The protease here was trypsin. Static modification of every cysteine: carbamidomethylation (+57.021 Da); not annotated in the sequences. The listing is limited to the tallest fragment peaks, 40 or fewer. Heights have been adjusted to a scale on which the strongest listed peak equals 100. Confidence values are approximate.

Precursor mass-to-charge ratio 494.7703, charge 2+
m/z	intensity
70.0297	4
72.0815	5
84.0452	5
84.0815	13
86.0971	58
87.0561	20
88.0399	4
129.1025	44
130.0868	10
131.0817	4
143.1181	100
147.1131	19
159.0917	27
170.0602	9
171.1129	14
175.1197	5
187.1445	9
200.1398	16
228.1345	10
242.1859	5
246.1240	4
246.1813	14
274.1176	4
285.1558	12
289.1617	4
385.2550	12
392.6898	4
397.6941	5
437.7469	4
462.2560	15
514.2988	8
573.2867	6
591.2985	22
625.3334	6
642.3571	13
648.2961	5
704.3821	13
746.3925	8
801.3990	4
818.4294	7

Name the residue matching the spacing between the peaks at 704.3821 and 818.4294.
A gap of 114.0473 fits asparagine (N), residue mass 114.0429.

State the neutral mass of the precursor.
(m/z − 1.00728) × 2 = 987.526 Da.

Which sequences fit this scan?
  GLNLESEVK 0.99

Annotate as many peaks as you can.
imm V 72.0815
imm E-H2O 84.0452
imm K-NH3 84.0815
imm L/I 86.0971
imm N 87.0561
y1-H2O 129.1025
y1-NH3 130.0868
a2 143.1181
y1 147.1131
b2 171.1129
internal LN-CO 200.1398
internal LN 228.1345
y2 246.1813
b3 285.1558
y4 462.2560
y5-H2O 573.2867
y5 591.2985
y6 704.3821
y7-NH3 801.3990
y7 818.4294

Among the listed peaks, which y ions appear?
y1, y2, y4, y5, y6 and y7.

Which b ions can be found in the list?
b2 and b3.

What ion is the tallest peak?
Peak m/z 143.1181 -> a2: the first 2 residues (GL), charge 1+, minus CO.

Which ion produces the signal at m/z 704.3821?
Peak m/z 704.3821 -> y6: the last 6 residues (LESEVK), charge 1+.